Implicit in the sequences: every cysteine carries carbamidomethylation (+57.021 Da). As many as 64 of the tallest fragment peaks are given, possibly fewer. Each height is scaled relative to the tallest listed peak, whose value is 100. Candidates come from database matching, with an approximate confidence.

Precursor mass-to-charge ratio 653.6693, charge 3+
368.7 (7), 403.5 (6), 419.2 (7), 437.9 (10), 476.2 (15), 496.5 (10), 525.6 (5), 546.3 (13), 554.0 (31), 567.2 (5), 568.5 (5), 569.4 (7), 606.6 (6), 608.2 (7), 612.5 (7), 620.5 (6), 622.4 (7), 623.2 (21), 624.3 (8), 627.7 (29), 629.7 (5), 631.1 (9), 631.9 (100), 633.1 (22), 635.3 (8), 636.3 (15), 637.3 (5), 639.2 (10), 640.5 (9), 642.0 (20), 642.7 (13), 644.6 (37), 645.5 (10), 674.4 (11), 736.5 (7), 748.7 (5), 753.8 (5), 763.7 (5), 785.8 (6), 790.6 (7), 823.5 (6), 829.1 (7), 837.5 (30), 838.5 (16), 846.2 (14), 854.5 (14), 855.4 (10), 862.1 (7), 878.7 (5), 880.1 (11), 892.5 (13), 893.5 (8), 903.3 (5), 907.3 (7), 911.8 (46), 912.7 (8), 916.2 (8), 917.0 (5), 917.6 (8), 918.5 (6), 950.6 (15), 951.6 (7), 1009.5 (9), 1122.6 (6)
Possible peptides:
#1 HNQENISSVLYKENVGK: confident, 99%
Mods: none
Formula: C84H135N25O29
Monoisotopic mass: 1957.9858 Da
Explained intensity: 36%
Backbone bonds with an ion: 13 of 16
Source protein: Nebulin (Neb, A0A571BF58)
Neutral mass: 1957.986 Da
Stretches of unproven order: E4-N5, E13-N14, G16-K17
Labelled peaks: 368.7 b6 2+, 419.2 y7 2+, 476.2 y8 2+, 496.5 b9-H2O 2+, 525.6 y9 2+, 546.3 y5, 612.5 y11 2+, 623.2 b5, 624.3 b5 M+1, 674.4 y6, 736.5 b6, 790.6 y14 2+, 823.5 b7, 829.1 b14 2+, 837.5 y7, 838.5 y7 M+1, 854.5 y15 2+, 878.7 b15 2+, 911.8 y16 2+, 950.6 y8, 951.6 y8 M+1, 1009.5 b9, 1122.6 b10

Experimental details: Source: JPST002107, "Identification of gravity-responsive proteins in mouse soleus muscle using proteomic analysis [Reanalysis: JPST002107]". Organism: Mus musculus. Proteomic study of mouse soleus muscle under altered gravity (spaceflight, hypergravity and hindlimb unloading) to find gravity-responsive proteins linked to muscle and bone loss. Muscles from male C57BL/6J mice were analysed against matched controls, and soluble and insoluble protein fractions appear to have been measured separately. Enzymatic digestion was performed using trypsin. The mass spectrometer used for acquisition was LTQ Orbitrap Elite. MS2 resolution: low (0.5 m/z tolerance).